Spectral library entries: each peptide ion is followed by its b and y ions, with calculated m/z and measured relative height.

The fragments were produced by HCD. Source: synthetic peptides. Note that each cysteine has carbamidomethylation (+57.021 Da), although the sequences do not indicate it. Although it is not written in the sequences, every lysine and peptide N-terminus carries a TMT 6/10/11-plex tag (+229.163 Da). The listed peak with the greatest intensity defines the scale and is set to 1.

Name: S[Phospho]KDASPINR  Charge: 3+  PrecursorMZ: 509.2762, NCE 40
175.119;1.00 "y1+"
289.162;0.08 "y2+"
377.717;0.04 "b2++"
397.169;0.09 "b1+"
402.246;0.06 "y3+"
435.230;0.43 "b3++"
470.749;0.11 "b4++"
499.299;0.36 "y4+"
514.265;0.21 "b5++"
565.330;0.27 "y8++"
586.331;0.20 "y5+"
619.333;0.10 "b7++"
657.368;0.83 "y6+"
676.355;0.05 "b8++"
772.395;0.12 "y7+"

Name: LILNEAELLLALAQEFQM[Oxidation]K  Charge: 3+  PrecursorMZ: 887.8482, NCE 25
376.276;1.00 "y1+"
523.311;0.37 "y2+"
651.370;0.50 "y3+"
798.438;0.87 "y4+"
927.481;0.62 "y5+"
1012.588;0.50 "b7+"
1055.539;0.87 "y6+"
1125.672;0.37 "b8+"
1126.576;0.75 "y7+"
1238.756;0.25 "b9+"
1239.661;0.37 "y8+"
1310.698;0.25 "y9+"
1351.840;0.25 "b10+"
1422.877;0.25 "b11+"

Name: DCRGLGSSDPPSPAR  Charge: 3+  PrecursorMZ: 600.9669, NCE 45
175.119;0.28 "y1+"
246.156;0.01 "y2+"
312.677;0.03 "y6++"
331.168;0.06 "b3++"
343.209;0.10 "y3+"
345.197;0.21 "b1+"
359.679;0.03 "b4++"
416.221;0.02 "b5++"
430.241;0.07 "y4+"
444.732;0.03 "b6++"
488.248;0.04 "b7++"
505.228;0.05 "b2+"
527.294;0.23 "y5+"
531.764;0.06 "b8++"
589.277;0.51 "b9++"
624.346;1.00 "y6+"
637.803;0.05 "b10++"
661.329;0.01 "b3+"
1177.547;0.04 "b9+"

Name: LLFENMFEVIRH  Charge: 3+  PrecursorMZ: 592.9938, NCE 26
156.077;0.38 "y1+"
262.669;0.06 "y4++"
312.178;0.12 "y2+"
400.724;0.25 "y6++"
425.262;0.31 "y3+"
456.338;0.19 "b2+"
466.245;0.12 "y7++"
523.266;0.06 "y8++"
524.330;0.44 "y4+"
603.407;0.25 "b3+"
653.373;0.94 "y5+"
732.449;0.38 "b4+"
800.441;0.62 "y6+"
811.452;0.25 "b11++"
846.492;1.00 "b5+"
977.533;0.38 "b6+"

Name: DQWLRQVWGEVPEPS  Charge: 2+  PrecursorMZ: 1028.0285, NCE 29
203.103;0.87 "y2+"
345.197;0.10 "b1+"
429.198;0.35 "y4+"
473.256;0.03 "b2+"
528.266;0.06 "y5+"
578.327;0.03 "b7++"
671.367;0.03 "b8++"
764.399;0.71 "b10++"
813.933;0.81 "b11++"
862.460;0.13 "b12++"
926.981;1.00 "b13++"
928.520;0.03 "b5+"
975.507;0.06 "b14++"
1155.647;0.06 "b7+"
1341.727;0.03 "b8+"
1527.791;0.19 "b10+"
1626.859;0.32 "b11+"
1710.860;0.03 "y14+"
1852.954;0.06 "b13+"